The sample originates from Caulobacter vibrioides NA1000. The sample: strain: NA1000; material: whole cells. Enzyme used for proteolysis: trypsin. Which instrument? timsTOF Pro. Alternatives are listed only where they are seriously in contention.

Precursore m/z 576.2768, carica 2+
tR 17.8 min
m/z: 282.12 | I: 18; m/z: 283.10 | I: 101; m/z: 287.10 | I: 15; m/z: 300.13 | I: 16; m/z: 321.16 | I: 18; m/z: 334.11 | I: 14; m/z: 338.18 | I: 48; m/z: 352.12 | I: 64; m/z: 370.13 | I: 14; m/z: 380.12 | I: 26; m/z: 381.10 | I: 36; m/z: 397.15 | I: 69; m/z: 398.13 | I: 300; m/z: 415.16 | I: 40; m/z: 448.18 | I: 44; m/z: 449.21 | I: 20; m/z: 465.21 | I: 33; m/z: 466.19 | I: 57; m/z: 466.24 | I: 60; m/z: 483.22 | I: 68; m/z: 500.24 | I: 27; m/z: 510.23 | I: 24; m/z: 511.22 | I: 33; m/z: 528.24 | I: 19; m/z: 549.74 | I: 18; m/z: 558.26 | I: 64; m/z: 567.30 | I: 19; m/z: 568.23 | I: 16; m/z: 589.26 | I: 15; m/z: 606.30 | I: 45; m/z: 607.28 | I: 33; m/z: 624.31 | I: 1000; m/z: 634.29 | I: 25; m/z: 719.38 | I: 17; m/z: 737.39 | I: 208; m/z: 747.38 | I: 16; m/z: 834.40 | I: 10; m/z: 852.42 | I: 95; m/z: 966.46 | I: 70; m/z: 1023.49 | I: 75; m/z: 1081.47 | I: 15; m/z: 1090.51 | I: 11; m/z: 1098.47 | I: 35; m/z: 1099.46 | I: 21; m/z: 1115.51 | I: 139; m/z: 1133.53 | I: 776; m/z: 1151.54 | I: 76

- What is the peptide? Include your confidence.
  QGNDIGTQYR
Reliability: 99%

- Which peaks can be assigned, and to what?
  [(282.12, "b3-H2O+"), (283.10, "b3-NH3+"), (287.10, "internal-GND"), (300.13, "b3+"), (321.16, "y2-NH3+"), (338.18, "y2+"), (397.15, "b4-H2O+"), (398.13, "b4-NH3+"), (415.16, "b4+"), (449.21, "y3-NH3+"), (466.24, "y3+"), (500.24, "a5+"), (510.23, "b5-H2O+"), (511.22, "b5-NH3+"), (528.24, "b5+"), (567.30, "y4+"), (568.23, "b6-NH3+"), (606.30, "y5-H2O+"), (607.28, "y5-NH3+"), (624.31, "y5+"), (719.38, "y6-H2O+"), (737.39, "y6+"), (834.40, "y7-H2O+"), (852.42, "y7+"), (966.46, "y8+"), (1023.49, "y9+"), (1151.54, "prec+")]

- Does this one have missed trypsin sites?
  There are none.

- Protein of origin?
  Peptide methionine sulfoxide reductase MsrA 1 (msrA1, Q9A9I6), residues 129 to 138.

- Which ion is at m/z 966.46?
  That's y8+ at m/z 966.46, in other words the last 8 residues (NDIGTQYR), charge 1+.

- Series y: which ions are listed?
  y2, y3, y4, y5, y6, y7, y8 and y9.